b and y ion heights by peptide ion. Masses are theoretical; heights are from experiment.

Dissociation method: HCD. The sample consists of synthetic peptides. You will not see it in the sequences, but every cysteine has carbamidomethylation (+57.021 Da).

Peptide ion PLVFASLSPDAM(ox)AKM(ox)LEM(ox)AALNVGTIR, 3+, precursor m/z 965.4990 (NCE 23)
175.119 22 <y1>
211.144 100 <b2>
310.213 89 <b3>
389.251 8 <y3>
446.272 17 <y4>
457.281 42 <b4>
528.318 59 <b5>
615.350 42 <b6>
659.383 14 <y6>
728.434 32 <b7>
772.468 14 <y7>
815.466 42 <b8>
843.505 16 <y8>
852.939 8 <b16++>
917.460 21 <b17++>
934.476 22 <y17++>
991.989 12 <y18++>
1040.515 73 <y19++>
1061.577 10 <y10>
1084.031 77 <y20++>
1140.573 24 <y21++>
1175.578 12 <b22++>
1184.089 50 <y22++>
1190.620 12 <y11>
1219.608 26 <y23++>
1293.142 21 <y24++>
1342.676 14 <y25++>

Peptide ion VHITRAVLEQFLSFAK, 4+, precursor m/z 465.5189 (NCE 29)
147.113 21 <y1>
218.150 32 <y2>
237.135 45 <b2>
339.706 6 <b6++>
350.219 6 <b3>
365.218 14 <y3>
389.240 24 <b7++>
445.782 30 <b8++>
452.250 100 <y4>
510.303 49 <b9++>
565.334 55 <y5>
574.333 59 <b10++>
647.867 6 <b11++>
678.405 12 <b6>
712.403 26 <y6>
777.473 16 <b7>
890.557 5 <b8>
1019.600 16 <b9>
1147.658 11 <b10>

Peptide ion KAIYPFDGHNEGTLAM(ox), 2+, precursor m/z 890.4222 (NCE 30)
166.053 57 <y1>
200.139 20 <b2>
237.090 62 <y2>
313.223 42 <b3>
350.174 17 <y3>
451.222 4 <y4>
476.287 100 <b4>
508.244 4 <y5>
515.261 8 <b9++>
572.283 9 <b10++>
636.804 16 <b11++>
637.286 6 <y6>
652.782 5 <y12++>
665.315 18 <b12++>
715.839 47 <b13++>
720.408 6 <b6>
734.314 4 <y13++>
751.329 9 <y7>
772.381 34 <b14++>
807.899 28 <b15++>
835.435 19 <b7>
892.456 3 <b8>
945.409 11 <y9>
1029.515 12 <b9>
1060.436 5 <y10>
1143.558 6 <b10>
1207.505 4 <y11>
1272.601 7 <b11>
1304.558 40 <y12>
1430.670 3 <b13>
1467.621 8 <y13>

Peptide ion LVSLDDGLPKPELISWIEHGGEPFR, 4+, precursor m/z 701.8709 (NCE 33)
175.119 13 <y1>
213.160 73 <b2>
300.192 18 <b3>
322.187 2 <y2>
400.196 30 <y7++>
419.240 20 <y3>
464.717 11 <y8++>
521.259 9 <y9++>
557.283 2 <y14+++>
589.634 7 <y15+++>
605.304 10 <y5>
614.299 10 <y10++>
632.332 3 <y16+++>
657.815 15 <y11++>
662.326 36 <y6>
664.683 13 <y17+++>
702.377 100 <y18+++>
714.357 5 <y12++>
721.385 12 <y19+++>
759.727 12 <y20+++>
770.899 6 <y13++>
798.069 13 <y21+++>
799.385 28 <y7>
835.764 6 <y22+++>
864.775 96 <y23+++>
883.947 38 <y15++>
897.797 12 <y24+++>
928.427 24 <y8>
947.994 5 <y16++>
996.521 37 <y17++>
1041.511 11 <y9>
1314.623 7 <y11>

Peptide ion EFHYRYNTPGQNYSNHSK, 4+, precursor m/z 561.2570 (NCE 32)
147.113 15 <y1>
234.145 16 <y2>
277.118 3 <b2>
286.643 5 <y5++>
368.175 20 <y6++>
371.204 13 <y3>
414.177 15 <b3>
425.196 7 <y7++>
485.247 19 <y4>
505.728 8 <b7++>
556.251 42 <b8++>
566.263 10 <y10++>
572.279 100 <y5>
577.241 2 <b4>
604.778 2 <b9++>
610.284 6 <y15+++>
616.786 7 <y11++>
633.289 49 <b10++>
655.970 10 <y16+++>
697.318 23 <b11++>
733.342 6 <b5>
735.342 44 <y6>
754.339 18 <b12++>
755.339 8 <y13++>
849.385 20 <y7>
896.405 3 <b6>
983.451 2 <y16++>
1010.448 5 <b7>
1034.465 4 <y9>
1111.496 14 <b8>
1265.570 3 <b10>

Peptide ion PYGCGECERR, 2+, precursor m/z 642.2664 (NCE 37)
175.119 100 <y1>
261.123 30 <b2>
318.145 18 <b3>
331.220 28 <y2>
512.208 19 <y8++>
593.740 33 <y9++>
953.313 18 <b8>
1023.409 16 <y8>
1109.414 26 <b9>